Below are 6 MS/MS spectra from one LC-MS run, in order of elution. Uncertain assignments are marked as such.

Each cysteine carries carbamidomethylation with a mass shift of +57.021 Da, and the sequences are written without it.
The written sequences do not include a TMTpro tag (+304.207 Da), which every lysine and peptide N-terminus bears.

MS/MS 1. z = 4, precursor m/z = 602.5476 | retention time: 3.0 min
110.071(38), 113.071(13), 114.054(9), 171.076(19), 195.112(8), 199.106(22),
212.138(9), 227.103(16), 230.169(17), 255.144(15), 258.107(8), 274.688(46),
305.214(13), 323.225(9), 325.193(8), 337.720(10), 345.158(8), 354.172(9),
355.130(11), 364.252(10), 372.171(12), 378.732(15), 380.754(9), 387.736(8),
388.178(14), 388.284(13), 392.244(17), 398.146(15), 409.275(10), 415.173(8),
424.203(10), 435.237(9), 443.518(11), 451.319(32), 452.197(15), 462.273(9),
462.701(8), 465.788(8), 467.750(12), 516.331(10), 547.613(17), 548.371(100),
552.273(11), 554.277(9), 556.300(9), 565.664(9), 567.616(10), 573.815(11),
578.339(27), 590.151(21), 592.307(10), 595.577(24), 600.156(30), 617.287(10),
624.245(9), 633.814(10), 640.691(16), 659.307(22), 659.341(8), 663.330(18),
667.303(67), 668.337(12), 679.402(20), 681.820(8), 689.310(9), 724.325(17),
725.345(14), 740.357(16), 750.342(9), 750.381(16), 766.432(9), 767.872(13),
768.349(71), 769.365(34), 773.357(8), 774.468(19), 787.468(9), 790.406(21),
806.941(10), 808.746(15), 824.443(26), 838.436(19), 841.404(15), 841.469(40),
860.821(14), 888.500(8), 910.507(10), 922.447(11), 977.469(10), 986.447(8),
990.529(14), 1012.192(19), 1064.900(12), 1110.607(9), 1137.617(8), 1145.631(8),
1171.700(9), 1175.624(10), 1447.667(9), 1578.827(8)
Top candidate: SCDTPPPCPRCPEPK as its M+1 isotope, probability 90%
Formula: C89[13C]14H166N24[15N]4O31S3
Taxon: Homo sapiens
Observed mass: 2406.161 Da (M+1 peak)
Identified fragments: y1 451.319, y2 548.371, y2++ 274.688, y4 774.468, y4++ 387.736, y5++ 467.750, b1 392.244, b2 552.273, b3 667.303, b4 768.349, y4-H2O++ 378.732, b4-H2O 750.342, a1 364.252, a4 740.357, internal PPPC 452.197, intact tag 305.214

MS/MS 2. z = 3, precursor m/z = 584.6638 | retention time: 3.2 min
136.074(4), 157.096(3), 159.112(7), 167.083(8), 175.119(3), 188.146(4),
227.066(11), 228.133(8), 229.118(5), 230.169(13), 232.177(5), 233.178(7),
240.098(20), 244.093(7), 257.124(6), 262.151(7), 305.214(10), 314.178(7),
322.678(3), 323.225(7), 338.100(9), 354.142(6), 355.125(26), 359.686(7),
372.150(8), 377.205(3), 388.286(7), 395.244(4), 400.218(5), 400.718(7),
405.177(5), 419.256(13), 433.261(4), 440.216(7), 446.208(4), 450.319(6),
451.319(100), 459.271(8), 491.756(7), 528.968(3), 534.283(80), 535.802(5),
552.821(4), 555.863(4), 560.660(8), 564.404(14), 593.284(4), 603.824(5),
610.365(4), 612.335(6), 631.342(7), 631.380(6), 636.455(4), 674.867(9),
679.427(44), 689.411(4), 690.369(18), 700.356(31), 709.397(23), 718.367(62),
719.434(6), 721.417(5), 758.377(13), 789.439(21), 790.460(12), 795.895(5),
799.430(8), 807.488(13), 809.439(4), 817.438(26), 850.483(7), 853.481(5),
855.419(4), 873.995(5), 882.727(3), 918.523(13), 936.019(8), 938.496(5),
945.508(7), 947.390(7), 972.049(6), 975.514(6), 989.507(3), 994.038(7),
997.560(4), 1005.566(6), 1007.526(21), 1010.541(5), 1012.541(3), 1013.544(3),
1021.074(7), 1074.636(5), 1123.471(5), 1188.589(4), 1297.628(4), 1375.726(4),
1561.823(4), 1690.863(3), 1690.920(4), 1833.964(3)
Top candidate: NDPSVQQDIK, probability 99%
Formula: C63[13C]14H128N16[15N]4O25
Taxon: Homo sapiens
Observed mass: 1750.970 Da
Identified fragments: y1 451.319, y2 564.404, y3 679.427, y4 807.488, b1 419.256, b2 534.283, b3 631.342, b4 718.367, b5 817.438, b8 1188.589, y4-NH3 790.460, y4-H2O++ 395.244, y5-NH3 918.523, y5-H2O++ 459.271, y7-NH3++ 552.821, b4-H2O 700.356, b5-H2O 799.430, a4 690.369, a5 789.439, internal VQ 228.133, internal DI 229.118, internal QD 244.093, internal QQ 257.124, internal QQD 372.150, intact tag 305.214

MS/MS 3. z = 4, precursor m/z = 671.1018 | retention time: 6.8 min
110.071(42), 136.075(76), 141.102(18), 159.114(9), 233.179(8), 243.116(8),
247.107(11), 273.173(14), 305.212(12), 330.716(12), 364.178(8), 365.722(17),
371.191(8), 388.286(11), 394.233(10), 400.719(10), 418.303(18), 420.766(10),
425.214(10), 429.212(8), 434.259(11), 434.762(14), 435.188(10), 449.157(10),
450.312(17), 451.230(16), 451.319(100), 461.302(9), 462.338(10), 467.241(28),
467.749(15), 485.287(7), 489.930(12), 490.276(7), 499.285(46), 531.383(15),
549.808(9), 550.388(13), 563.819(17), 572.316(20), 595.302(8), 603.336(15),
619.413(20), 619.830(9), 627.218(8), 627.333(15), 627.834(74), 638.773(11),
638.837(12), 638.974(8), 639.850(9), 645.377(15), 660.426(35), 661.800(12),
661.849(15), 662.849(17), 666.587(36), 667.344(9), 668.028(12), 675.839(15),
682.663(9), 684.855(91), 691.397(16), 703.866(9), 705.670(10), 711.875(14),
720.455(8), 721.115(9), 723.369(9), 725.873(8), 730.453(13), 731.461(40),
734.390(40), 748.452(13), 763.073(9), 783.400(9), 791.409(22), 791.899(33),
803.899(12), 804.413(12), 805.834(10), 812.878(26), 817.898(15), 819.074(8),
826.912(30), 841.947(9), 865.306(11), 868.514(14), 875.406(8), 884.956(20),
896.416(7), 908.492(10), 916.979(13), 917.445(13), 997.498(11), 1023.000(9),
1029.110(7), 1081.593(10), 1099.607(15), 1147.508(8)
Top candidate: LLEAHEEQNVDSYTES(-18.01)VK, probability 80%
Observed mass: 2680.378 Da
Identified fragments: y1 451.319, y2 550.388, y3 619.413, y4 748.452, y7 1099.607, b1 418.303, b2 531.383, b3 660.426, b4 731.461, b5 868.514, b5++ 434.762, b6++ 499.285, b8++ 627.834, b9++ 684.855, b10++ 734.390, b11++ 791.899, y4-H2O 730.453, y4-H2O++ 365.722, y7-H2O 1081.593, b6-H2O++ 490.276, b10-NH3++ 725.873, b11-NH3++ 783.400, b12-NH3++ 826.912, b15-H2O++ 1023.000, internal LEAH 451.230, imm. H 110.071, imm. Y 136.075, intact tag 305.212

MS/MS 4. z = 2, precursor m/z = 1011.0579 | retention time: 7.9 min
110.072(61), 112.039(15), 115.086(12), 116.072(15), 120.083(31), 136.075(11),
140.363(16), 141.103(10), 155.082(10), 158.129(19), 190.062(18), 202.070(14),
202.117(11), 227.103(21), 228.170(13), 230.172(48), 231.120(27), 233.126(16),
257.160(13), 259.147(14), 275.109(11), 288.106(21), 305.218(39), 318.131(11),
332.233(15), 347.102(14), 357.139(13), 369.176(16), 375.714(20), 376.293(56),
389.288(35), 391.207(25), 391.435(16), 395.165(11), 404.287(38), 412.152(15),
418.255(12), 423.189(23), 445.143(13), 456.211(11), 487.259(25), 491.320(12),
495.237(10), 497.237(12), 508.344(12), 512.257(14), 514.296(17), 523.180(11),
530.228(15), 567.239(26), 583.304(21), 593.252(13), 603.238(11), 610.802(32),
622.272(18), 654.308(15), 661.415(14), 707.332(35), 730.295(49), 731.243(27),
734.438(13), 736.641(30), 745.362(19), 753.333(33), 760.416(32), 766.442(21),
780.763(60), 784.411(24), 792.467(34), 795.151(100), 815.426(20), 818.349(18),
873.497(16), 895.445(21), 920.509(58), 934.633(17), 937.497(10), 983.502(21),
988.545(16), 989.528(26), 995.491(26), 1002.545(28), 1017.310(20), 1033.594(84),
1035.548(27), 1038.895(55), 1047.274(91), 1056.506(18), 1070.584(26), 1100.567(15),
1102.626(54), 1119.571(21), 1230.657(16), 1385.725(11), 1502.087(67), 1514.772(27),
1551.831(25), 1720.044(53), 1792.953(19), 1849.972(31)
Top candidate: VSGPDIDIEGPEGK, probability 80%
Observed mass: 2020.101 Da
Identified fragments: y2 508.344, y4 734.438, y6 920.509, y7 1033.594, b1 404.287, b2 491.320, b5 760.416, b6 873.497, b7 988.545, b9 1230.657, a1 376.293, p-NH3++ 1002.545, intact tag 305.218

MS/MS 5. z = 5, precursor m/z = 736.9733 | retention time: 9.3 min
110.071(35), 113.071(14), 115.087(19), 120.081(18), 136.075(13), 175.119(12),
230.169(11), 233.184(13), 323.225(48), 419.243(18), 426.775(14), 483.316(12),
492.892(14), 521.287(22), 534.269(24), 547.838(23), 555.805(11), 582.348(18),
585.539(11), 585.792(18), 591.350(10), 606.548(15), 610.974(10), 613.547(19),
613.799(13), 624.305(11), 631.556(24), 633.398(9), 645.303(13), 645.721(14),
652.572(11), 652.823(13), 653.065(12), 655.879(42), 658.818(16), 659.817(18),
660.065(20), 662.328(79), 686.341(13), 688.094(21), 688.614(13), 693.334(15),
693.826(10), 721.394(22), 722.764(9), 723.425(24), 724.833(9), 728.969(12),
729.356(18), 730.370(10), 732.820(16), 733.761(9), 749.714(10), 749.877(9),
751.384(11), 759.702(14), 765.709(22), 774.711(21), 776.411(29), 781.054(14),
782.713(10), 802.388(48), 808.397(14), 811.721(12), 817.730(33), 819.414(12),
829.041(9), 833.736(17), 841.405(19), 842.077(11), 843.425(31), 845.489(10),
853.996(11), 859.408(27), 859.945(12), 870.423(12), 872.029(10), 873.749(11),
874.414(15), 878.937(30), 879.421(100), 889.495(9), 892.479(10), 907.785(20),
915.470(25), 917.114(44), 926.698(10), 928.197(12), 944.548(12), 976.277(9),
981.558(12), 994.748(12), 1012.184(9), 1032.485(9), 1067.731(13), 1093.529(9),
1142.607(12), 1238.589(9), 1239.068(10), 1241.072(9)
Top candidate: DKLESEMEDAYHEHQANLLRQ(+0.98)DLMR, probability 35% / DKLESEMEDAYHEHQANLLRQDLMR as its M+1 isotope, probability 30% / DKLESEMEDAYHEHQAN(+0.98)LLRQDLMR, probability 20%
Taxon: Homo sapiens
Observed mass: 3679.830 Da
Identified fragments, taking the likeliest candidate: y1 175.119, y3 419.243, y4 534.269, y6 819.414, b2++ 426.775, b3++ 483.316, b4++ 547.838, b5++ 591.350, b6++ 655.879, b7++ 721.394, b9++ 843.425, b12+++ 686.341, b13++ 1093.529, b13+++ 729.356, b15+++ 817.730, b16+++ 841.405, b17+++ 879.421, b18+++ 917.114, y5-H2O 645.303, y6-NH3 802.388, y7-NH3 915.470, y9-NH3 1142.607, b5-H2O++ 582.348, imm. H 110.071, imm. Y 136.075

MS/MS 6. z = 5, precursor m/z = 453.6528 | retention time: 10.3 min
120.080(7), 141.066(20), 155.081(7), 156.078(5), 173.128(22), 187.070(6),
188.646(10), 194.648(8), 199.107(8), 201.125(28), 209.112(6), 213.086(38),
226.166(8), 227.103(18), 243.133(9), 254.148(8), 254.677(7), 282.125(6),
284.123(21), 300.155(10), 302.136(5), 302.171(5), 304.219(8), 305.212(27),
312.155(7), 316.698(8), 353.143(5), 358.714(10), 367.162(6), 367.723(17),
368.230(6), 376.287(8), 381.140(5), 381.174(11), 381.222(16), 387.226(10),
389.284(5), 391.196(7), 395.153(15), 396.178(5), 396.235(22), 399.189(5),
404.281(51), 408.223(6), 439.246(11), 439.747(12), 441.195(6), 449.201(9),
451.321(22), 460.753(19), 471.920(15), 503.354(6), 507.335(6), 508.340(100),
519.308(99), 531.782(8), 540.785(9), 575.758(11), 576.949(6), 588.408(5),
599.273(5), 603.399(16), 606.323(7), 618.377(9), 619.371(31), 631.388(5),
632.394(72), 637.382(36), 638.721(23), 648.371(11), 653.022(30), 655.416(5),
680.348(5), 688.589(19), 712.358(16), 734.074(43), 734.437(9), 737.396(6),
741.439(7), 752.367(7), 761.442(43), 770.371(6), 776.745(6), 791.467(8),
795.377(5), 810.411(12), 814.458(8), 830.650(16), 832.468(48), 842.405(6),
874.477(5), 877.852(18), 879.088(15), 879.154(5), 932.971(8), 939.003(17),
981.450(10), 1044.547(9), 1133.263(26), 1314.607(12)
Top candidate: VDIEAPDVSLEGPEGK as its M+1 isotope, probability 99%
Formula: C87[13C]14H165N19[15N]4O34
Taxon: Homo sapiens
Observed mass: 2263.228 Da (M+1 peak)
Identified fragments: y1 451.321, y1++ 226.166, y2 508.340, y2++ 254.677, y3 637.382, y4 734.437, y4++ 367.723, y5 791.467, y5++ 396.235, y6++ 460.753, b1 404.281, b2 519.308, b3 632.394, b4 761.442, b5 832.468, b7 1044.547, y3-H2O 619.371, y4-H2O++ 358.714, y5-H2O++ 387.226, b5-H2O 814.458, a1 376.287, internal GP 155.081, internal SL-CO 173.128, internal EG 187.070, internal PE-CO 199.107, internal SL 201.125, internal PD 213.086, internal PE 227.103, internal IE 243.133, internal APD 284.123, internal LEG 300.155, internal DVS 302.136, internal PDV 312.155, internal PDVS 399.189, intact tag 305.212

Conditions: In terms of species, the sample is from Homo sapiens. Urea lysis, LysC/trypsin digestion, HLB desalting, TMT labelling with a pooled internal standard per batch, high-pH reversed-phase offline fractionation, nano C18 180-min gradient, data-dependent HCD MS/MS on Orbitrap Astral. The protein sample was treated with trypsin for digestion. Peptides were fragmented with HCD and the spectra were recorded on Orbitrap Astral.